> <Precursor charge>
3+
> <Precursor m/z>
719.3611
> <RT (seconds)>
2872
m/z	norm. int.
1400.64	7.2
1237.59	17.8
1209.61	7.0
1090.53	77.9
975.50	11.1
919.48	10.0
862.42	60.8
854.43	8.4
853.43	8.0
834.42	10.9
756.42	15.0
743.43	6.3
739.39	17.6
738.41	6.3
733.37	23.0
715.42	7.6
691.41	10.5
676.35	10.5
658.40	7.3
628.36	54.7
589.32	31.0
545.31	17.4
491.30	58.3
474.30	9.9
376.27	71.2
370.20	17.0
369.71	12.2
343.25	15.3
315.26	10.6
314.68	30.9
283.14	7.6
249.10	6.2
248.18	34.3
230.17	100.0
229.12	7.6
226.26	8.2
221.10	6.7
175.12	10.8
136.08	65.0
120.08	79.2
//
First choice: [+229.1629]-IMDSGELDFYQHDK[+229.1629]
Match confidence: high
Modified residues: a TMT 6/10/11-plex tag on the N-terminus and a TMT 6/10/11-plex tag on K14
Chemical formula: C90[13C]8H148N20[15N]2O30S
Calculated mass: 2155.0662 Da
Share of listed intensity explained: 85%
Bonds covered: 13 of 13
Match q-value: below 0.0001
Source protein: Glucocorticoid modulatory element-binding protein 2 (GMEB2, Q9UKD1)
Location: 156-169
Protein's organism: Homo sapiens
Measured neutral mass: 2155.061 Da
Fragment matches: {"230.17": "tag ion", "120.08": "imm(F)", "1090.53": "b8", "376.27": "y1", "136.08": "imm(Y)", "862.42": "b6", "491.30": "y2", "628.36": "y3", "589.32": "b3", "314.68": "y3(2+)", "733.37": "b5", "1237.59": "b9", "739.39": "y4-17", "370.20": "y4-17(2+)", "343.25": "b1", "756.42": "y4", "369.71": "y4-18(2+)", "975.50": "b7", "834.42": "a6", "315.26": "a1", "676.35": "b4", "919.48": "y5", "474.30": "b2", "229.12": "int LD", "1209.61": "a9", "738.41": "y4-18"}

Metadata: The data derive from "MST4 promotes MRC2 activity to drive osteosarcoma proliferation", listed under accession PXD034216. The sample material stems from Homo sapiens. Recorded for this sample: strain: SaOS-2; material: osteosarcoma cells; tmt mix: MST4 overexpression and empty vector control, three replicates each. Protein digestion was performed with trypsin. MS2 spectra: HCD, acquired on Orbitrap Fusion.